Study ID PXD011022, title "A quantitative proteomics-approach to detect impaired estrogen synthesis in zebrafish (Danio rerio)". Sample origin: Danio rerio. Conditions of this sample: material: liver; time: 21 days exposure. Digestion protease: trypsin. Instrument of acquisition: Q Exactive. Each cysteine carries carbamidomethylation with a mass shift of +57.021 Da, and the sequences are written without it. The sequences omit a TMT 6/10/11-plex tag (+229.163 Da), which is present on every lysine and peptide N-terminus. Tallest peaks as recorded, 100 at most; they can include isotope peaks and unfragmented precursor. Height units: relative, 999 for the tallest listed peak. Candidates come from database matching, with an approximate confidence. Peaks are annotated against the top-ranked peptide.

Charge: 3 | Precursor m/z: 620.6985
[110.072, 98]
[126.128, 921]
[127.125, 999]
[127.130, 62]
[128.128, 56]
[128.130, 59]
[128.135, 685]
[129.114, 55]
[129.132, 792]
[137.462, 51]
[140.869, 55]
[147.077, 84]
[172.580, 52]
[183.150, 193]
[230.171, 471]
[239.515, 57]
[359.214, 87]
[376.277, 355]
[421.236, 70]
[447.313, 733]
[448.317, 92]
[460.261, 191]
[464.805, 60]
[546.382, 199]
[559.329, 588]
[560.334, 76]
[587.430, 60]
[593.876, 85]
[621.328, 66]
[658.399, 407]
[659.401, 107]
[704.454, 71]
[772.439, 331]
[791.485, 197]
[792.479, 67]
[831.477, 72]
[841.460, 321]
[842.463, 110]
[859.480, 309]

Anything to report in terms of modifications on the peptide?
No modifications to list.

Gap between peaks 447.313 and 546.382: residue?
gap=99.069; residue=valine (V); residue mass=99.068

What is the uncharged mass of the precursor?
1859.074 Da, calculated as (m/z − 1.00728) × 3.

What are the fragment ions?
376.28 = y1+ +K | 447.31 = y2+ +A | 546.38 = y3+ +V | 704.45 = y5+ +GT | 791.49 = y6+ +S | 359.21 = b1+ +E | 460.26 = b2+ +T | 559.33 = b3+ +V | 658.40 = b4+ +V | 772.44 = b5+ +N | 859.48 = b6+ +S | 841.46 = b6-H2O+ | 831.48 = a6+ | 230.17 = cleaved tag | 126.13 = reporter | 127.13 = reporter | 127.13 = reporter | 128.13 = reporter | 128.13 = reporter | 128.14 = reporter | 129.13 = reporter | 448.32 = y2+ 13C | 560.33 = b3+ 13C | 659.40 = b4+ 13C | 842.46 = b6-H2O+ 13C

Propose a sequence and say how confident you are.
  ETVVNSPISGTVAK, probability 99%

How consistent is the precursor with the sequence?
The expected m/z is 620.6996, making the error -1.8 ppm.

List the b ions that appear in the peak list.
b1, b2, b3, b4, b5 and b6.